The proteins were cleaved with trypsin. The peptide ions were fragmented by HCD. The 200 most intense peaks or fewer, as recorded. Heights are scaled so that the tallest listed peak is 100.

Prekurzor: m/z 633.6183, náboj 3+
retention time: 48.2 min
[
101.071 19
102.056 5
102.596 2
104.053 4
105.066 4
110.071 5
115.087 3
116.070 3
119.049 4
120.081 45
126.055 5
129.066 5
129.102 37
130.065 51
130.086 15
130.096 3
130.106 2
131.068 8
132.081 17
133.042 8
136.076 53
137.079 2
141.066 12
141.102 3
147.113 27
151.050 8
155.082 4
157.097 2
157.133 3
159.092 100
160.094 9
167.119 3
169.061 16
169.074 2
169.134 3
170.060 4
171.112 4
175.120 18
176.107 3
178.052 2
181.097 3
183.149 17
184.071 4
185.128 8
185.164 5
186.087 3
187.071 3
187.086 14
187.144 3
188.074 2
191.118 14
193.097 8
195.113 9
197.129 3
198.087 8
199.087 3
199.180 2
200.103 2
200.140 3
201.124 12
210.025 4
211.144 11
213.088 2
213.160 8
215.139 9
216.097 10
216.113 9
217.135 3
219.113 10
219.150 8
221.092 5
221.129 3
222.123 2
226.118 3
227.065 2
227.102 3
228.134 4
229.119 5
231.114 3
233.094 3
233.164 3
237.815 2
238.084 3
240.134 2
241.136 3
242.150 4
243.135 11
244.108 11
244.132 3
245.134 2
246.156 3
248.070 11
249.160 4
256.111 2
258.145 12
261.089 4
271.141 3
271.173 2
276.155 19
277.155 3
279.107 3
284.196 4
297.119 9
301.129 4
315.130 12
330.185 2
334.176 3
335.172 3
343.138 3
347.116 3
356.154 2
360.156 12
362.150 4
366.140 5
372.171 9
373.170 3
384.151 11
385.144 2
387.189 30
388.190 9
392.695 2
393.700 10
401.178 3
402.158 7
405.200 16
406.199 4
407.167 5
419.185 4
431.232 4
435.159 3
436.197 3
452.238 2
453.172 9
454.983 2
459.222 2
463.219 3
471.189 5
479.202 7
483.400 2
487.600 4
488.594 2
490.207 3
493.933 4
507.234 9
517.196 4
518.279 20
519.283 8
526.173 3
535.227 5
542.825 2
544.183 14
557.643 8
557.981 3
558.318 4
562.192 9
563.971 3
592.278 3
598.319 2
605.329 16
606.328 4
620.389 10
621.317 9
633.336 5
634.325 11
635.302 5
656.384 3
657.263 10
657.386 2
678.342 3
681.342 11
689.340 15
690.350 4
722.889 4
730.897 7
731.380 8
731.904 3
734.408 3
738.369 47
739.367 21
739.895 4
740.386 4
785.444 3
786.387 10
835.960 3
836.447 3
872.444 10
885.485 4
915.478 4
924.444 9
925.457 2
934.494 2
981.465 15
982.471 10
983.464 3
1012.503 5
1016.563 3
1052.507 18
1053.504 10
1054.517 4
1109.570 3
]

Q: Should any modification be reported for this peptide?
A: Yes (acetylation on the N-terminus and carbamidomethylation on C5).

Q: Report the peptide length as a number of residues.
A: 16 residues.

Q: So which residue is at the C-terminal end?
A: K = lysine.

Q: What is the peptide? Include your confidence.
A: (ac)-GSQSC(cam)WVAGWGYIEEK
Assignment confidence: 0.99

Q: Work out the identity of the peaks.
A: 147.113 (y1), 276.155 (y2), 405.200 (y3), 518.279 (y4), 681.342 (y5), 738.369 (y6), 924.444 (y7), 981.465 (y8), 1052.507 (y9), 187.071 (b2), 315.130 (b3), 402.158 (b4), 562.192 (b5), 129.102 (y1-H2O), 130.086 (y1-NH3), 258.145 (y2-H2O), 387.189 (y3-H2O), 169.061 (b2-H2O), 297.119 (b3-H2O), 384.151 (b4-H2O), 544.183 (b5-H2O), 228.134 (internal VAG), 301.129 (internal GWG), 334.176 (internal GYI), 406.199 (internal YIE), 463.219 (internal GYIE), 101.071 (immonium Q), 102.056 (immonium E), 133.042 (immonium C(cam)), 136.076 (immonium Y), 159.092 (immonium W), 137.079 (immonium Y 13C), 160.094 (immonium W 13C), 388.190 (y3-H2O 13C), 519.283 (y4 13C), 739.367 (y6 13C), 982.471 (y8 13C), 1053.504 (y9 13C)

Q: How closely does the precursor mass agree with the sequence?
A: The error is +1.4 ppm, given a calculated m/z of 633.6174.

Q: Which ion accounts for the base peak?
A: The ion at m/z 159.092 is immonium W, corresponding to the immonium ion of tryptophan.

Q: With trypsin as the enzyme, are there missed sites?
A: It has none.